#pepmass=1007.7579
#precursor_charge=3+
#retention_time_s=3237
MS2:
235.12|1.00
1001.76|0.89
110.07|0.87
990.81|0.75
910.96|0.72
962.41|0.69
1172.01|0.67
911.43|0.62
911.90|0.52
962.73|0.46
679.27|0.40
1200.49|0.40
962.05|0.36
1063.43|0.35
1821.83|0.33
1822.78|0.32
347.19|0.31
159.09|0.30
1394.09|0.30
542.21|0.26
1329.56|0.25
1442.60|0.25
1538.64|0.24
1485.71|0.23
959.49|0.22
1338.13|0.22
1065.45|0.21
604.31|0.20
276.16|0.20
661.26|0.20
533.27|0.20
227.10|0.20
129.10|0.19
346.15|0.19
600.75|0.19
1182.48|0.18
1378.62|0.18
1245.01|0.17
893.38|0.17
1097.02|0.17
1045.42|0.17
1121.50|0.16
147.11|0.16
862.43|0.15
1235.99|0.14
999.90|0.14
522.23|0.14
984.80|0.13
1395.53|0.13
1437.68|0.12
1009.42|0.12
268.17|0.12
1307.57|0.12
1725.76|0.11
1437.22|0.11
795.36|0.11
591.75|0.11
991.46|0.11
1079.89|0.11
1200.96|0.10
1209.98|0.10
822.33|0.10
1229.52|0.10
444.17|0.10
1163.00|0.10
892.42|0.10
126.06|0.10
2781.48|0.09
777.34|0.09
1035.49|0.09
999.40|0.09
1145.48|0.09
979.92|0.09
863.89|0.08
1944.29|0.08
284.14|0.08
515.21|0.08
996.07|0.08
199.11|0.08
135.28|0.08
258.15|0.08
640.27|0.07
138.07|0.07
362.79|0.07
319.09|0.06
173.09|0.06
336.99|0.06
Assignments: 147.11 y1 +K, 276.16 y2 +E, 347.19 y3 +A, 533.27 y4 +W, 604.31 y5 +A, 893.38 y7 +C[Carbamidomethyl]E, 1121.50 y9 +DI, 1307.57 y10 +W, 1378.62 y11 +A, 1538.64 y12 +C[Carbamidomethyl], 979.92 y15++ +HPW, 1172.01 y19++, 1229.52 y20++ +D, 1329.56 y22++ +AE, 1394.09 y23++ +E, 1442.60 y24++ +P, 235.12 b2 +HP, 679.27 b6, 1063.43 b10, 1200.49 b11 +H, 600.75 b11++, 822.33 b14++ +PWC[Carbamidomethyl], 1245.01 b21++, 129.10 y1-H2O, 258.15 y2-H2O, 1163.00 y19-H2O++, 346.15 b3-H2O, 661.26 b6-H2O, 1045.42 b10-H2O, 1182.48 b11-H2O, 591.75 b11-H2O++, 640.27 b12-H2O++, 999.40 b17-H2O++, 1235.99 b21-H2O++, 1001.76 prec-H2O+++, 199.11 PE-CO internal, 227.10 PE internal, 284.14 PW internal, 444.17 PWC[Carbamidomethyl] internal, 515.21 PWC[Carbamidomethyl]A internal, 522.23 PSAEH internal, 542.21 PEAED internal, 110.07 imm H, 159.09 imm W, 999.90 b17-H2O++ 13C
Best hit: HPEAEDPSAEHPWC[Carbamidomethyl]AWDIC[Carbamidomethyl]EAWAEK, probability 99%
Elemental formula: C133H181N35O43S2
Calculated monoisotopic mass: 3020.2494 Da
Share of listed intensity explained: 56%
Protein match: Guanine nucleotide-binding protein-like 1 (GNL1, P36915)
Residues: 461-485
Organism: Homo sapiens
Neutral mass: 3020.252 Da
Residues whose order the peaks leave open: A4-E5, P7-E10, P12-W13, D17-I18, C19-E20

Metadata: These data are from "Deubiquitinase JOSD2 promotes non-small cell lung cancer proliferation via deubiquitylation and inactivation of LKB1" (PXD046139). Derived from Homo sapiens. The sample: material: cell lysate affinity pull-down. The proteins had been digested by trypsin. The fragmentation method was HCD, and the measurements were made on Q Exactive Plus.